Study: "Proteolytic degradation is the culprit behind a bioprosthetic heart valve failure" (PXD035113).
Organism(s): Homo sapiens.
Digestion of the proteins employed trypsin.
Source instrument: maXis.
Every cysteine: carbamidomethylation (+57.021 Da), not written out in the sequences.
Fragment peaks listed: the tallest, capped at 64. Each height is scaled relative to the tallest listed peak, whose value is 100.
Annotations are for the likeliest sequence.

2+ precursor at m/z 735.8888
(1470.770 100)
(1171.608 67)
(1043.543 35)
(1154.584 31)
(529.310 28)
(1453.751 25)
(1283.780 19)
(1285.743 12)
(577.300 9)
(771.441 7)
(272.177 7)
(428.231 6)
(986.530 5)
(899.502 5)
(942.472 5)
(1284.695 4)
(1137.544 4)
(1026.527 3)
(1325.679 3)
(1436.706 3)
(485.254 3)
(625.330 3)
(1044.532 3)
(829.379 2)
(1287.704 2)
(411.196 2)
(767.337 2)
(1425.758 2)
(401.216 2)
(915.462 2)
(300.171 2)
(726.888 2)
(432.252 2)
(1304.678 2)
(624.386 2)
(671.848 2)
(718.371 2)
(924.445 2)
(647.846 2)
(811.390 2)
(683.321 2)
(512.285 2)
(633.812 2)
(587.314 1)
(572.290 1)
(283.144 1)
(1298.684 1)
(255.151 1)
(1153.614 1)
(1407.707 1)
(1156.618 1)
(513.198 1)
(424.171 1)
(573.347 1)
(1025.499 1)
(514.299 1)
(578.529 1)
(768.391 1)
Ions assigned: {"a2": 272.177, "b2": 300.171, "b3-NH3": 411.196, "b3": 428.231, "y3": 432.252, "b4": 485.254, "y4-NH3": 512.285, "y4": 529.310, "b5": 572.290, "y10-H2O++": 577.300, "y5-H2O": 624.386, "b6-NH3": 683.321, "precursor-H2O++": 726.888, "y6": 771.441, "b7": 829.379, "y7": 899.502, "b8-H2O": 924.445, "b8": 942.472, "y8": 986.530, "y9-NH3": 1026.527, "y9": 1043.543, "y10-H2O": 1153.614, "y10-NH3": 1154.584, "y10": 1171.608, "y11": 1284.695, "precursor": 1470.770}
Match: WLQGSQELPREK
ID confidence: 99%
Modified residues: none
Elemental formula: C65H103N19O20
Intensity explained: 75%